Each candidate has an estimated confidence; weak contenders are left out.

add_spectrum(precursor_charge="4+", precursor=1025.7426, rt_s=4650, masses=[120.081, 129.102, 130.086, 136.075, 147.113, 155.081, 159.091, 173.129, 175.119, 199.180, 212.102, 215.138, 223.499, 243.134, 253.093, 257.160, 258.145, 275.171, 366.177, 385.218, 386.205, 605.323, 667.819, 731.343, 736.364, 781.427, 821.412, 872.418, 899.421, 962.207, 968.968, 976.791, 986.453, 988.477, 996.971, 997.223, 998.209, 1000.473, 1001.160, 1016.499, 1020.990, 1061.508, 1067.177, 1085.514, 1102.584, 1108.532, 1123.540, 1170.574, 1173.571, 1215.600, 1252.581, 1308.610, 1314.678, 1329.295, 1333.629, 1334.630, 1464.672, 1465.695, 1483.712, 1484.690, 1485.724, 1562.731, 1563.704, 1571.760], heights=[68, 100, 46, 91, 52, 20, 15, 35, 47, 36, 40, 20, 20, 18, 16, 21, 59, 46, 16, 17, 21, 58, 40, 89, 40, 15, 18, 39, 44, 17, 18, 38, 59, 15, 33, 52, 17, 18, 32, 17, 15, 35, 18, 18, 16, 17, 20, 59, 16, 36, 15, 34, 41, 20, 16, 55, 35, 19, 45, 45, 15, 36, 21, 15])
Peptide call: RVMECLASGILLPGGPGLHDPCERDPTDALSYMTTQQK (0.90)
PTMs: none | Theoretical neutral mass: 4098.9635 Da | Explained intensity: 46% | Bonds covered: 10 of 37 | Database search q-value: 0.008 | From protein: Spermatid perinuclear RNA-binding protein (Strbp, Q91WM1) | Observed mass: 4098.941 Da | Order not shown by the fragments: R1-L6, A7-E23, R24-D25, P26-D28, A29-L30, T34-Q36
Assignments:
y1-H2O: 129.102
imm. Y: 136.075
b2-NH3++: 120.081
y8: 986.453
y2-NH3: 258.145
y10: 1170.574
y5: 605.323
y1: 147.113
y1-NH3: 130.086
y2: 275.171
y13: 1483.712
y7: 899.421
y6: 736.364
PGG internal: 212.102
b8-H2O: 872.418
y3-NH3: 386.205
y2-H2O: 257.160
y32+++: 1123.540
b28++: 1465.695
y3-H2O: 385.218
b23++: 1173.571
LHD internal: 366.177

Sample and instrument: The sample was prepared from Mus musculus. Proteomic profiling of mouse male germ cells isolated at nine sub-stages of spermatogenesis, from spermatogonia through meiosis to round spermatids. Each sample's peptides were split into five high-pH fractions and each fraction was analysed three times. Enzyme: trypsin. Instrument used: Q Exactive HF. Fragmentation used: HCD.